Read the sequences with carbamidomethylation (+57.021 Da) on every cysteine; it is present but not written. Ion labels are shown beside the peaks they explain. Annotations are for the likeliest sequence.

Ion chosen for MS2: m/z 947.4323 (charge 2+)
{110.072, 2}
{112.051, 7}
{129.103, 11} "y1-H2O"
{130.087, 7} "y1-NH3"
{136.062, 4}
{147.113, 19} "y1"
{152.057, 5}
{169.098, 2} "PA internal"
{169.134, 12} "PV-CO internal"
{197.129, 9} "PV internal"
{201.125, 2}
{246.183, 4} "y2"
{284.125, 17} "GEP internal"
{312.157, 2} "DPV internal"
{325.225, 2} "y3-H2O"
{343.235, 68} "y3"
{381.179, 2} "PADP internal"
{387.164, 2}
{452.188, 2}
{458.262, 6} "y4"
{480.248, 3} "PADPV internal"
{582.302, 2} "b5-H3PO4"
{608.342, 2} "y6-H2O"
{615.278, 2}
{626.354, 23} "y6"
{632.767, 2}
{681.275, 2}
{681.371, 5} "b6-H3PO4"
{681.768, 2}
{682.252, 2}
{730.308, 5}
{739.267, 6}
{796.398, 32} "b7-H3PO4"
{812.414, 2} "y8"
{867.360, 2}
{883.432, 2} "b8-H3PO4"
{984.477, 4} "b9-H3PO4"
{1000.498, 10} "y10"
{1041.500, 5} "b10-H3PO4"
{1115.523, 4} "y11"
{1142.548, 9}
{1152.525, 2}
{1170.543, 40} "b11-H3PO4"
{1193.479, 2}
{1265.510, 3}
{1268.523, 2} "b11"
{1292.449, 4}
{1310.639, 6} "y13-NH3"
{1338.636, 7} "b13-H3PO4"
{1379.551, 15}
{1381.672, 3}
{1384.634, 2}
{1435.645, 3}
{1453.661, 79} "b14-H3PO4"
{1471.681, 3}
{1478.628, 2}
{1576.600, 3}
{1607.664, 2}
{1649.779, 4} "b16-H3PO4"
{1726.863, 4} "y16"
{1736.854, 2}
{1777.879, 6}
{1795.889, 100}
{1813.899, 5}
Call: S[Phospho]RENLVDSTGEPADPVK 0.99
PTMs: phosphorylation on S1
Explained intensity: 65%
Backbone bonds with an ion: 9 of 16
Precursor neutral mass: 1892.850 Da
Residues whose order the peaks leave open: R2-V6, S8-T9, G10-E11, P12-A13

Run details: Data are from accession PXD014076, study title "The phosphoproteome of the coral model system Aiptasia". The biological material was derived from Exaiptasia diaphana. The sample: material: whole anemones; extract: TiO2 phosphopeptide enrichment after high pH fractionation. The enzyme used for digestion was trypsin. Note that fragments of known charge are reported as if singly charged.